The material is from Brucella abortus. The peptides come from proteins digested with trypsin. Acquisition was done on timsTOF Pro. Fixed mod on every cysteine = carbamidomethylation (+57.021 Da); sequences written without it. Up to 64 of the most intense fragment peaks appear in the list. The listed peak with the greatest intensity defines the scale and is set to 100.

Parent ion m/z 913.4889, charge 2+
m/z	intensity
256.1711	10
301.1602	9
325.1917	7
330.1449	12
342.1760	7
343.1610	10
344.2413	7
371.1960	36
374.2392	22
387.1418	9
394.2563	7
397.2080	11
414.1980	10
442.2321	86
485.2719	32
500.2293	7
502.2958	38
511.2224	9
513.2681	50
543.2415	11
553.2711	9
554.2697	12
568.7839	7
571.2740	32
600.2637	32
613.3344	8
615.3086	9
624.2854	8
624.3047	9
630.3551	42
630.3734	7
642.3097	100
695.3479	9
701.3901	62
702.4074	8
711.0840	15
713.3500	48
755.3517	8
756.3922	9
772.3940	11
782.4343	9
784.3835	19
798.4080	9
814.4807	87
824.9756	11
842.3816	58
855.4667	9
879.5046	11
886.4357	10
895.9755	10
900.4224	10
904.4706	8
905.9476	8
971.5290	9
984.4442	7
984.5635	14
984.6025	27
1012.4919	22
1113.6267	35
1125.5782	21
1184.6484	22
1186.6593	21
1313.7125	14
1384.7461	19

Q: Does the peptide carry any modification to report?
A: No, there is none to report.

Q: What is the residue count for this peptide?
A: The peptide is 18 residues long.

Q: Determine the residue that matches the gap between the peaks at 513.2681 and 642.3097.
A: The observed gap, 129.0416, agrees with the residue mass of glutamate (E), 129.0426.

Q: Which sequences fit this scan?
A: ADLAAAEAEAVLAQQNLK
Assignment confidence: 99%
Close rivals: n/a

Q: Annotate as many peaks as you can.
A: 642.31: b(7) | 814.48: y(7) | 442.23: b(5) | 701.39: y(6) | 842.38: b(9) | 513.27: b(6) | 713.35: b(8) | 630.36: y(5) | 502.30: y(4) | 371.20: b(4) | 1113.63: y(10) | 485.27: y(4)-NH3 | 984.60: y(9) | 1184.65: y(11) | 374.24: y(3) | 1012.49: b(11) | 1125.58: b(12) | 1384.75: y(13) | 1313.71: y(12) | 343.16: int AAAE | 624.30: b(7)-H2O | 695.35: b(8)-H2O | 613.33: y(5)-NH3 | 904.47: prec-H2O++

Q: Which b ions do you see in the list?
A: b4, b5, b6, b7, b8, b9, b11 and b12.